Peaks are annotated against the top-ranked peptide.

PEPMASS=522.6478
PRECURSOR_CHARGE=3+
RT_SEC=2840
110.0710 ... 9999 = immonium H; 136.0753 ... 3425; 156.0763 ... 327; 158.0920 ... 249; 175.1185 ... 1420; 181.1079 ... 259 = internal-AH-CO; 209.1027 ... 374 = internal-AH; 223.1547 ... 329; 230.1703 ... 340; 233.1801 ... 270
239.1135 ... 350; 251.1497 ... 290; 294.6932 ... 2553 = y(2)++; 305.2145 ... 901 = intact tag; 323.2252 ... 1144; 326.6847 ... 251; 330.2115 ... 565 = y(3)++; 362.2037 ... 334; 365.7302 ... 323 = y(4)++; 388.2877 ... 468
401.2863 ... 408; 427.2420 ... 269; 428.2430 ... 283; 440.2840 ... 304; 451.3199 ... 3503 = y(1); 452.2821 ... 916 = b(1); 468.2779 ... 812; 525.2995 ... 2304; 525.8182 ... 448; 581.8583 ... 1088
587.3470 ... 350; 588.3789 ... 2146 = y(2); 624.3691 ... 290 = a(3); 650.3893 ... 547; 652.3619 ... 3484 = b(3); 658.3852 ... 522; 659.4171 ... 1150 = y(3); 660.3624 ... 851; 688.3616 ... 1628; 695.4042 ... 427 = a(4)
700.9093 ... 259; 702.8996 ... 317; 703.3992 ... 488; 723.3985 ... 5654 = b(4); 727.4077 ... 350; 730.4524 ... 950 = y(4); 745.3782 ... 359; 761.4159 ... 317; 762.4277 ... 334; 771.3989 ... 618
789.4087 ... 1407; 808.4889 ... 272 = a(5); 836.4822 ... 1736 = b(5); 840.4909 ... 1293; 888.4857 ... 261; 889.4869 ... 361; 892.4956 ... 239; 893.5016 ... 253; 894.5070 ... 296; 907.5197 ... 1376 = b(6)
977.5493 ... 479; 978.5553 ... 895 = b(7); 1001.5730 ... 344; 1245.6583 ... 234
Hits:
- [+304.2071]-FAEALAAHK[+304.2071] - very strong
Theoretical neutral mass: 1564.9223 Da
Mass error: -0.4 ppm
Intensity explained: 58%
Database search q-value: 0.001
Precursor neutral mass: 1564.922 Da

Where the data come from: The sample was prepared from Homo sapiens. Experimental condition: material: cells. Digestion: trypsin. Fragmented using HCD.